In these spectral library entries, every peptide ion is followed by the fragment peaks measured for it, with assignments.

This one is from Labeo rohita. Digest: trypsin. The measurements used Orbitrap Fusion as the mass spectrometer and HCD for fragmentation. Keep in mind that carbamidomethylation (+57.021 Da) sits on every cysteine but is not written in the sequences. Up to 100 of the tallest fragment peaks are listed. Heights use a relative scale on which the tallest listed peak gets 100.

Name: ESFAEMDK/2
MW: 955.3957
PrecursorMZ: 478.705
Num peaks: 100
102.054 14 a1
110.070 8
120.079 100 immonium F
126.054 8
127.085 5
129.101 23 y1-H2O
130.085 13 y1-NH3
136.074 66
143.117 4
147.111 23 y1
158.090 3
159.076 4
171.075 13
171.148 12
173.090 7
173.127 3
173.467 14
173.485 3
175.117 21
181.059 5
185.090 4
189.085 8 a2
191.116 7
197.127 5
199.069 13 b2-H2O
199.143 3
199.179 26
201.085 10
201.122 4
207.111 9
212.138 4
213.085 4
214.117 4
217.081 5 b2
219.111 9
226.116 7
227.174 4
240.132 7
249.158 38
251.099 4
260.124 3
262.138 29 y2
272.168 6
283.140 3
292.180 6
300.131 8
304.159 4
310.172 3
311.170 3
320.192 3
322.182 3
328.126 7
339.685 3
346.138 10 b3-H2O
348.154 5 int. FAE
366.668 25
370.664 4 y6^2+
393.177 29 y3
396.226 9
417.173 5 b4-H2O
417.238 3
447.153 3 int. AEMD
460.747 9
482.304 3
486.300 4
491.197 4
500.279 7
504.208 15 y4-H2O
516.269 4
520.251 11
522.218 25 y4
525.268 19
530.290 4
532.301 6
557.229 7
558.232 7
564.278 7
571.781 4
580.786 8
581.277 4
583.351 26
585.367 3
586.218 3
589.789 4
593.255 51 y5
615.304 42
633.302 4
635.276 14
645.375 3
679.302 27
687.357 3
697.392 10
728.387 9
732.329 40
740.321 17 y6
745.381 3
760.376 12
792.384 8
827.355 5 y7
859.436 3
Confidence: confident

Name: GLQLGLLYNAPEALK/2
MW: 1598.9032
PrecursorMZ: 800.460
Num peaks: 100
101.070 41 immonium Q
120.080 34
129.101 19 y1-H2O
130.085 7 y1-NH3
136.074 34 immonium Y
143.117 100 a2
147.111 17 y1
171.112 26 b2
173.128 7
173.463 38
173.482 32
175.117 14
186.086 6 int. NA
187.143 21
199.179 7 int. LL-CO
201.122 17
214.154 14 int. LQ-CO
215.137 8
217.132 17
219.147 13
227.174 7 int. LL
228.132 10
242.148 16 int. LQ
245.127 12
247.143 10
258.143 7
260.194 7 y2
261.155 19
263.136 7
278.112 31 int. YN
284.193 7 int. LGL
286.138 18
298.140 11 int. APE
299.170 70 b3
313.183 8
341.215 9
343.193 7
355.234 9 int. LQL
356.191 10
358.247 6
367.233 17
373.186 8
376.181 11
383.169 7
395.228 15 b4-NH3
412.255 9 b4
414.197 10
424.255 8
425.179 13
452.249 15 b5-NH3
469.277 15 b5
480.316 10
523.248 12
549.304 9
554.367 7 a6
557.327 68 y5
565.332 8 b6-NH3
582.356 12 b6
628.359 26 y6
629.333 7
636.330 11
663.357 15
691.340 7
695.447 7 b7
699.833 10
700.349 9
706.397 8 y13-H2O^2+
737.387 9
742.403 25 y7
757.484 15
783.465 8
793.392 9
895.426 8
905.468 71 y8
939.466 12
940.455 8
975.549 27
984.480 8
1010.441 10
1011.439 10
1018.551 51 y9
1026.497 22
1059.574 18
1061.496 7
1070.537 9
1076.597 22
1077.585 15
1109.524 6
1131.630 26 y10
1137.572 7
1154.556 18
1155.559 19
1175.653 9
1188.657 74 y11
1256.603 9
1257.567 8
1283.706 6 y12-H2O
1300.662 8
1301.720 30 y12
1398.674 7
Confidence: confident